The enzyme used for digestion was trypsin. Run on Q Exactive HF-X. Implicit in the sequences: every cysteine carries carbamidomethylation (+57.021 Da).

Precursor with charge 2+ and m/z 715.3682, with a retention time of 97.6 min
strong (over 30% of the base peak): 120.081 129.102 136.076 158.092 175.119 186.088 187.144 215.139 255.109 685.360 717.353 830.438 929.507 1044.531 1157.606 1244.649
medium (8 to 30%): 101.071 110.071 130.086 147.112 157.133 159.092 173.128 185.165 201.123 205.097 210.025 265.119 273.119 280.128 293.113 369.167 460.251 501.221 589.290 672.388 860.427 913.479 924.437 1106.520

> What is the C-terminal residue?
Arginine, written R.

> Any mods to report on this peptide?
No modifications to list.

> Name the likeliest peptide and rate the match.
NASIDVLQEAVDR
Estimated confidence: 99%
Alternatives: none close

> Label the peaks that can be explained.
175.119 -> y1, 460.251 -> y4, 589.290 -> y5, 717.353 -> y6, 830.438 -> y7, 929.507 -> y8, 1044.531 -> y9, 1157.606 -> y10, 1244.649 -> y11, 186.088 -> b2, 273.119 -> b3, 255.109 -> b3-H2O, 158.092 -> a2, 173.128 -> int(SI-CO), 201.123 -> int(SI), 101.071 -> immonium Q

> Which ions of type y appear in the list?
y1, y4, y5, y6, y7, y8, y9, y10 and y11.